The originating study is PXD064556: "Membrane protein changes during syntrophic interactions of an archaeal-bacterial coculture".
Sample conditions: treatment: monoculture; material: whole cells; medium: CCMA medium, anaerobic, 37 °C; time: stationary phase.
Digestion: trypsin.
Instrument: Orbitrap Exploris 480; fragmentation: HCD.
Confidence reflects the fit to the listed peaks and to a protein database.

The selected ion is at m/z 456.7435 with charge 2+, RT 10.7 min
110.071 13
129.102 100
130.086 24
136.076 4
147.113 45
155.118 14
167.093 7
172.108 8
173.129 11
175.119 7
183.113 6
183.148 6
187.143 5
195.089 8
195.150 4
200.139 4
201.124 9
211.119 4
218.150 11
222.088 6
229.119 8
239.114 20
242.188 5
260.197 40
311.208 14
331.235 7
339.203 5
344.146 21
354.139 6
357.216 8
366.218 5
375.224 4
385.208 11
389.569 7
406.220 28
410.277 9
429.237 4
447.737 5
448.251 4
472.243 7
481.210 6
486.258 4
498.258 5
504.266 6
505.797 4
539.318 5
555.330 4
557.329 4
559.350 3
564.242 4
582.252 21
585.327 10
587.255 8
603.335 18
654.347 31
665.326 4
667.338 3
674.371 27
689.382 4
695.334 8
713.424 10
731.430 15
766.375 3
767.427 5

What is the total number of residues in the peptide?
Length: 8 residues.

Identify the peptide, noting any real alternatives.
THDLDIAK
Estimated confidence: confident

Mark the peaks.
129.102 y1-H2O, 147.113 y1, 406.220 y7^2+, 674.371 y6, 130.086 y1-NH3, 344.146 int DLD, 582.252 b5, 239.114 b2, 110.071 H immonium, 218.150 y2, 201.124 y2-NH3, 695.334 b6, 331.235 y3, 354.139 b3, 447.737 parent-H2O^2+, 429.237 y4-NH3, 200.139 y2-H2O, 211.119 a2, 564.242 b5-H2O, 559.350 y5, 766.375 b7, 667.338 a6

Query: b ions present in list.
b2, b3, b5, b6 and b7.

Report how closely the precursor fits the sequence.
Error in ppm: +1.3 (calculated m/z 456.7429).

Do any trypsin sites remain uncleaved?
Zero.

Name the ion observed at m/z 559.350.
m/z 559.350 is labelled y5, which refers to the last 5 residues (LDIAK), charge 1+.